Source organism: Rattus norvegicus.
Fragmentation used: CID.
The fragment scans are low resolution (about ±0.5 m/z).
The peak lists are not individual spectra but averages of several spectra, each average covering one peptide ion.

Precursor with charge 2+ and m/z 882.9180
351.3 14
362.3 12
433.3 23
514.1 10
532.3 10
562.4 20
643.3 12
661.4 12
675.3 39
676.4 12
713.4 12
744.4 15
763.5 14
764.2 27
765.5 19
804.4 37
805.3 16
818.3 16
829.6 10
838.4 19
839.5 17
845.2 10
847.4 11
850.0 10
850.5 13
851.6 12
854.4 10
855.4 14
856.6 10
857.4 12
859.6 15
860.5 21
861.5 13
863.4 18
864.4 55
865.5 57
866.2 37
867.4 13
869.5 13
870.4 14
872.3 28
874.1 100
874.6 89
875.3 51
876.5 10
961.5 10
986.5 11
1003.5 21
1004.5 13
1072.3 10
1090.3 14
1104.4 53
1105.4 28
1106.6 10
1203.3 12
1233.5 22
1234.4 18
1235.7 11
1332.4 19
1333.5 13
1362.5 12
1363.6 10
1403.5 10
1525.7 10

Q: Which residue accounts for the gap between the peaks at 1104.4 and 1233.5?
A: The peaks are 129.1 apart, matching glutamate (E) with residue mass 129.0.

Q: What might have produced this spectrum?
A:
* Q[Gln->pyro-Glu]KYEETQAELEASQK (99%)

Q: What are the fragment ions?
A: y3 = 362.3, y4 = 433.3, b4-18 = 514.1, b4 = 532.3, y5 = 562.4, b5-18 = 643.3, b5 = 661.4, y6 = 675.3, y6 isotope = 676.4, b6-18 = 744.4, y13^2+ = 763.5, y7 = 804.4, y7 isotope = 805.3, y8-18 = 857.4, b7-18 = 872.3, p-18^2+ = 874.1, b8 = 961.5, y9-17 = 986.5, y9 = 1003.5, y9 isotope = 1004.5, b9-18 = 1072.3, b9 = 1090.3, y10 = 1104.4, y10 isotope = 1105.4, b10 = 1203.3, y11 = 1233.5, y11 isotope = 1234.4, b11 = 1332.4, b11 isotope = 1333.5, y12 = 1362.5, y12 isotope = 1363.6, b12 = 1403.5, y13 = 1525.7

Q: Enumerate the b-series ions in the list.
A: b4, b5, b8, b9, b10, b11 and b12.